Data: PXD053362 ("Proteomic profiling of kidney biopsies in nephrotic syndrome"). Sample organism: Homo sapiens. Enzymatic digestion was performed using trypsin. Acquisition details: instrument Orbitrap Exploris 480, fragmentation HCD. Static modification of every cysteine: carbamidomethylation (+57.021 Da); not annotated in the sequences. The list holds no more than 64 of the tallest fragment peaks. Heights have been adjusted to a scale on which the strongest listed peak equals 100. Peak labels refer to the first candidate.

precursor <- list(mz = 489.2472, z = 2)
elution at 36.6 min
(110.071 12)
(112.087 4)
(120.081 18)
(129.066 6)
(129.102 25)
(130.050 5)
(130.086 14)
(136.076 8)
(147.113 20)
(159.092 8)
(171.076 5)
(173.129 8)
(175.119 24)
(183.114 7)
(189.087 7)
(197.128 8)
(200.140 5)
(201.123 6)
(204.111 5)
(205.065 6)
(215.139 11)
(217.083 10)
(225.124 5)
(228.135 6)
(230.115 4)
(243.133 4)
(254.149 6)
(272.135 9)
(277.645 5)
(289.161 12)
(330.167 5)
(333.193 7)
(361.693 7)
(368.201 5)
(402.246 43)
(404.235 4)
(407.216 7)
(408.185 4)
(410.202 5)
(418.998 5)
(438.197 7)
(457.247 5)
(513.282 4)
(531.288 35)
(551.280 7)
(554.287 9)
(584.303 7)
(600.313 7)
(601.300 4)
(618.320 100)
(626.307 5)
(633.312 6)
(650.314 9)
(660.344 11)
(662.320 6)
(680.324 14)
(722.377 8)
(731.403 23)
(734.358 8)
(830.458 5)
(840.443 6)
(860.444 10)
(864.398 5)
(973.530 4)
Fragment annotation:
- 129.102: y1-H2O
- 130.086: y1-NH3
- 147.113: y1
- 159.092: Imm-W
- 205.065: b2
- 254.149: b3-CH4SO
- 333.193: y2
- 404.235: y3
- 407.216: y8-NH3++
- 457.247: parent-CH4SO++
- 660.344: y6
- 830.458: y8
Proposed peptide: M(ox)GLGQAAWK
Conf.: 90%
Other possibilities: none found
Intensity explained: 18% | From protein: Fumarylacetoacetase (FAH, P16930) | Position in protein: 71-79 | Species: Homo sapiens | Observed mass: 976.480 Da | Order taken from the database: G4-A6